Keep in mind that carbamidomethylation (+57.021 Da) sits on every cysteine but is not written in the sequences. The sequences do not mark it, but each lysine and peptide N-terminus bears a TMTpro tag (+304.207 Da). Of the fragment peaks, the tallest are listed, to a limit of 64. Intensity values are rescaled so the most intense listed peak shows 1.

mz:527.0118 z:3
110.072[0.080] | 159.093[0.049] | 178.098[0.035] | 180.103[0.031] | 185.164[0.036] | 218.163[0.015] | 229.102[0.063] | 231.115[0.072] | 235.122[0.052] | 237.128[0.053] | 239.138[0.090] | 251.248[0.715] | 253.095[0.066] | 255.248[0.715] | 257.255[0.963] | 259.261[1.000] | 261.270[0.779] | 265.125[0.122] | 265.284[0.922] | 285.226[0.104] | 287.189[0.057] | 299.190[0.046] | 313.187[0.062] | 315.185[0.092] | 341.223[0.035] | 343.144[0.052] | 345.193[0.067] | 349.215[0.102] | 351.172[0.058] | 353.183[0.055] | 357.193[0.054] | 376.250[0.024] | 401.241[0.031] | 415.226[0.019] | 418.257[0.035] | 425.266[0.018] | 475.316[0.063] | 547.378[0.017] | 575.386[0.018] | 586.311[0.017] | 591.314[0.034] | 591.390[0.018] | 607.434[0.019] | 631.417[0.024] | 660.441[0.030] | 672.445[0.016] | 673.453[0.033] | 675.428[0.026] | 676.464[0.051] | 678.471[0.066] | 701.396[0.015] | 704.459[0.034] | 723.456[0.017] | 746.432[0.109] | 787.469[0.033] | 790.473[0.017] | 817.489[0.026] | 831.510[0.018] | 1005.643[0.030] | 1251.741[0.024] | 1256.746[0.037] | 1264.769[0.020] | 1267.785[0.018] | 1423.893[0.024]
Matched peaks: 475.316 (b(2)) | 631.417 (b(4)) | 746.432 (b(5)) | 1005.643 (y(6))
Sequence: GLVGDIIKR
Confidence: high, 90%
Modified residues: only the fixed ones
Elemental formula: C59[13C]14H129N15[15N]4O18
Error: +1.4 ppm
Matched intensity: 3%
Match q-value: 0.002
Protein's organism: Cricetulus griseus
Neutral mass: 1578.014 Da

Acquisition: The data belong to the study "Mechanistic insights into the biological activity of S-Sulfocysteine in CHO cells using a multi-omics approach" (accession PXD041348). The biological material was derived from Cricetulus griseus. Conditions of this sample: run type: fraction series; strain: CHO-K1 GS; material: cells; extract: tryptic peptides, high pH reversed-phase fraction; fraction: fraction 4. The proteins had been digested by trypsin. MS instrument: timsTOF Pro.